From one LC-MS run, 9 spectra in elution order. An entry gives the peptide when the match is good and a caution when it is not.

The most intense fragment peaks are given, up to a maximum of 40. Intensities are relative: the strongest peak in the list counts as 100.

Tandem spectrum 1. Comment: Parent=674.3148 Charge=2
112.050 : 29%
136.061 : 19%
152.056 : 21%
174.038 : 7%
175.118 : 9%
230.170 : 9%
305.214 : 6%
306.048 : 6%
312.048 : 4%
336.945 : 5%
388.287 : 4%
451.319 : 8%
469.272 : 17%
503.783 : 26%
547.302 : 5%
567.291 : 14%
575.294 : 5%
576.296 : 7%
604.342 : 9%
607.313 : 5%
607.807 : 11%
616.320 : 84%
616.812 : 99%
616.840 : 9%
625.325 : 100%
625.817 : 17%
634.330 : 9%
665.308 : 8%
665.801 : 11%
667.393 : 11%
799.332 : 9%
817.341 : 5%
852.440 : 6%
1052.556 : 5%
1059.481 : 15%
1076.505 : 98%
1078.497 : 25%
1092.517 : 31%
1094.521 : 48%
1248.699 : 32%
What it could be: no reliable match

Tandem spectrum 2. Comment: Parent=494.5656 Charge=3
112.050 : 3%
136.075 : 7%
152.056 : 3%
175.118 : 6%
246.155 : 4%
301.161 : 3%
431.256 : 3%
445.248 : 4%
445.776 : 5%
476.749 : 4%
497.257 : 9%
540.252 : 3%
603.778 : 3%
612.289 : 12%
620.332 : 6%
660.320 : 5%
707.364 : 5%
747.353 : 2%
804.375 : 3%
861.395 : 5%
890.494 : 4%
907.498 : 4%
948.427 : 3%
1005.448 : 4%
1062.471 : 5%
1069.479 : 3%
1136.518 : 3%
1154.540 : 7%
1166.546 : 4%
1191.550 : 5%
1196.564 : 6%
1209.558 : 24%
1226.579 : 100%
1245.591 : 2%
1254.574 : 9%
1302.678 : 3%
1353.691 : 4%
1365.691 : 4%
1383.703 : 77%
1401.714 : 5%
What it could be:
1. [TMTpro]-GGSGGSYGRGS[Phospho]R (more likely than not)
2. [TMTpro]-GGSGGSY[Phospho]GRGSR (less likely)
These differ only in where the modification sits.
Taxon: Homo sapiens
Peak labels, taking the likeliest candidate: 136.08 [imm(Y)]; 175.12 [y1]; 620.33 [b5]; 707.36 [b6]; 301.16 [y3-H3PO4]

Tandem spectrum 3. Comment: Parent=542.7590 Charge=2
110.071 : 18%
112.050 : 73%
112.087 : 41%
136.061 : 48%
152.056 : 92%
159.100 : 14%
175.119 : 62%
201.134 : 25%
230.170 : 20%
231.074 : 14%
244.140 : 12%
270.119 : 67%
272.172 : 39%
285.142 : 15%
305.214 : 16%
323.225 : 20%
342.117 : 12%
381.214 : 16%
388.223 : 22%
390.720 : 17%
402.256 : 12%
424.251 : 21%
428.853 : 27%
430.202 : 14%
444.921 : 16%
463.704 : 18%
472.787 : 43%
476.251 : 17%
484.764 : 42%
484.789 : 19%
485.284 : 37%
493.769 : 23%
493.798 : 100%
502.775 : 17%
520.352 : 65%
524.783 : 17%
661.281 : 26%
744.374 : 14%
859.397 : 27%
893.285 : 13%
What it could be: unassigned

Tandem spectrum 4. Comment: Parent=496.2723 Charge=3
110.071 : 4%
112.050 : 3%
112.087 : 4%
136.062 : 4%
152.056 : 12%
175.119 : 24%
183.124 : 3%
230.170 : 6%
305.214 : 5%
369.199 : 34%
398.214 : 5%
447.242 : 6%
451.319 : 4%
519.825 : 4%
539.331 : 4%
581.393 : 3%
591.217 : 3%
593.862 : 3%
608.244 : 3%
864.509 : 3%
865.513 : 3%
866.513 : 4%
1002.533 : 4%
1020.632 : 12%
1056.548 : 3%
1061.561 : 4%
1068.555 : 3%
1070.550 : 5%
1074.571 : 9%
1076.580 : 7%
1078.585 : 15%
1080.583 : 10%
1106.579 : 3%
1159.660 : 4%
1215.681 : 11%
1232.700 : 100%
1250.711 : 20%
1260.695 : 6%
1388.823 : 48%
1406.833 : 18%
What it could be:
1. [TMTpro]-K[TMTpro]VS[Phospho]DGHR (more likely than not)
Peak labels: 369.20 [y3]; 175.12 [y1]; 1020.63 [b4-H3PO4]; 305.21 [whole tag]; 110.07 [imm(H)]; 112.09 [imm(R-NH3)]; 539.33 [b5-H3PO4^2+]

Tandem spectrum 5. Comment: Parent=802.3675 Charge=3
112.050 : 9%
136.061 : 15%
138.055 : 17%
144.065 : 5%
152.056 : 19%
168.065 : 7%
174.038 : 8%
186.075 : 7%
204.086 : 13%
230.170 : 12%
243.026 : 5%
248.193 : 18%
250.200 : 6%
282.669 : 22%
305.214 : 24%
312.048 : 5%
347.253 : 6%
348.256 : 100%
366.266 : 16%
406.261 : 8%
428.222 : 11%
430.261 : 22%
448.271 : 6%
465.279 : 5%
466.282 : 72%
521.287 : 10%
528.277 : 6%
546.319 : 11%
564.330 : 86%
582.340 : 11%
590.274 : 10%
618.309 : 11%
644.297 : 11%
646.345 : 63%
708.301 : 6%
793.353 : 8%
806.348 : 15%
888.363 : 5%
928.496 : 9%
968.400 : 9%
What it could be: unidentified

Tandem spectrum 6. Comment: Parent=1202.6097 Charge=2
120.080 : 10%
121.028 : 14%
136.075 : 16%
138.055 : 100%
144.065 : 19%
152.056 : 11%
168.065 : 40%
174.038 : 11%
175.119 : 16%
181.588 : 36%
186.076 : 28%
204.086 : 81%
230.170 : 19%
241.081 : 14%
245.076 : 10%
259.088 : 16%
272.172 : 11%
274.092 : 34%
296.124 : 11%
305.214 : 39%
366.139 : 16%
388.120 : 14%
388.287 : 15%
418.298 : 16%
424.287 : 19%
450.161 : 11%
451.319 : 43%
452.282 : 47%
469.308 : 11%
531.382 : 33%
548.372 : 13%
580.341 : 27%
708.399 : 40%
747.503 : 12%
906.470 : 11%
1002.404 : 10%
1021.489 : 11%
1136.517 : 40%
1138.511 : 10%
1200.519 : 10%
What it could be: no confident match

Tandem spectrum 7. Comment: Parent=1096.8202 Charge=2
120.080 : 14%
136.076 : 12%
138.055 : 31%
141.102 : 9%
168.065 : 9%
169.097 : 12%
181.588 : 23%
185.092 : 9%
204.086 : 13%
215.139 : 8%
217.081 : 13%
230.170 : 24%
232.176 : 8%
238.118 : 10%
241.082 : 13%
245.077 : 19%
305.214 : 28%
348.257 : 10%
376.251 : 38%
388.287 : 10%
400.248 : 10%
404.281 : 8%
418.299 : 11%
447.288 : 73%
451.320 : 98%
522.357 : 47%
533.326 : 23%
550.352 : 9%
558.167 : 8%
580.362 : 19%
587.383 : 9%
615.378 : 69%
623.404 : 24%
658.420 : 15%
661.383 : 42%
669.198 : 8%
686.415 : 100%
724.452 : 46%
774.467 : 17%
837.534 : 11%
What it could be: no reliable match

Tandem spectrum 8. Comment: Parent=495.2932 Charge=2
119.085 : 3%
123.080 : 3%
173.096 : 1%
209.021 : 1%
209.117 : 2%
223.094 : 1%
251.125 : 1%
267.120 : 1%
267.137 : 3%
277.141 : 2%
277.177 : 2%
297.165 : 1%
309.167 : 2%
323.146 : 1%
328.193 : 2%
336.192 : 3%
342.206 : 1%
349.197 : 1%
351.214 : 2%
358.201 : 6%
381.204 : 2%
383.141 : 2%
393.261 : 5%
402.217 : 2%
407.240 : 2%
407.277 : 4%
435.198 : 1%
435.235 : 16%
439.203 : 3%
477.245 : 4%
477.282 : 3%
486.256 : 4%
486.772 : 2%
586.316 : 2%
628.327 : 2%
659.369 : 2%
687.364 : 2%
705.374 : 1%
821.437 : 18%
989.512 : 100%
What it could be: no peptide assigned

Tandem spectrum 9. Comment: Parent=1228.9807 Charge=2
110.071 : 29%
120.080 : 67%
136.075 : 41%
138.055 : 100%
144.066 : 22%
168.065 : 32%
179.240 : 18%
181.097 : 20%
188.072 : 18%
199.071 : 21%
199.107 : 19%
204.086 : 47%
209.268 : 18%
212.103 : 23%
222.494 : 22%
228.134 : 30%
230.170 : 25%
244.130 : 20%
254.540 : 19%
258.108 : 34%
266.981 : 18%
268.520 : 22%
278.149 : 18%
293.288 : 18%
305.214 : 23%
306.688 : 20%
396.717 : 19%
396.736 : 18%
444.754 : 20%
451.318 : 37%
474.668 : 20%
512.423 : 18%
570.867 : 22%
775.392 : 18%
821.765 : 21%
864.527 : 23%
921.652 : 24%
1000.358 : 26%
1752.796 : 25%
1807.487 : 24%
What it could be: no peptide assigned

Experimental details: The sample was sourced from Mus musculus. Sample details: material: chondrocytes; extract: phosphopeptide enriched (Fe-NTA); fraction: 02. The proteins were cleaved with trypsin. Measured on Orbitrap Fusion Lumos.